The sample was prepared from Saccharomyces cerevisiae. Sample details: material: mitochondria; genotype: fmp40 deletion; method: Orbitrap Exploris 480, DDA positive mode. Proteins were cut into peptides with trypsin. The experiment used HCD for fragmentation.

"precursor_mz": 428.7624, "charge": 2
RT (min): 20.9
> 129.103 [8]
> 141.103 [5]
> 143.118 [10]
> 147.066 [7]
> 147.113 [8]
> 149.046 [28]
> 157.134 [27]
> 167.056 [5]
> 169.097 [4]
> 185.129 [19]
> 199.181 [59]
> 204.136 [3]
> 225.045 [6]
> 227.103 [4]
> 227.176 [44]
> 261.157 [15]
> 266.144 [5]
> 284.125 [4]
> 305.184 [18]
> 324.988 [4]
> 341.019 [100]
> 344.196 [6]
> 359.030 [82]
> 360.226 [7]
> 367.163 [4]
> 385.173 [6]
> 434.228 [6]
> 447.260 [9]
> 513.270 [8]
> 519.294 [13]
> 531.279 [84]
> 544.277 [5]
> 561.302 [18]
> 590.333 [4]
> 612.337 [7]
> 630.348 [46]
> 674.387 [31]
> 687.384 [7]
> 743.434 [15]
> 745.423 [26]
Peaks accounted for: y1-18 at 129.10, y1 at 147.11, a2 at 199.18, b2 at 227.18, y5(2+) at 266.14, int PEG at 284.13, y3 at 305.18, int PEGT at 385.17, y4 at 434.23, y5-18 at 513.27, y5 at 531.28, y6-18 at 612.34, y6 at 630.35, y7 at 743.43
Best candidate: ILVPEGTK [confident]
Theoretical neutral mass: 855.5066 Da | Precursor mass error: +4.3 ppm | Share of listed intensity explained: 41% | Cleavages seen: 6 of 7 | Protein's organism: Saccharomyces cerevisiae | Stretches of unproven order: G6-T7
Another precursor seems to contribute: LALNSVGGK (2+), giving b2 at 185.13, y2 at 204.14, y3 at 261.16, y4 at 360.23, y5 at 447.26, y6 at 561.30, y7 at 674.39, y8 at 745.42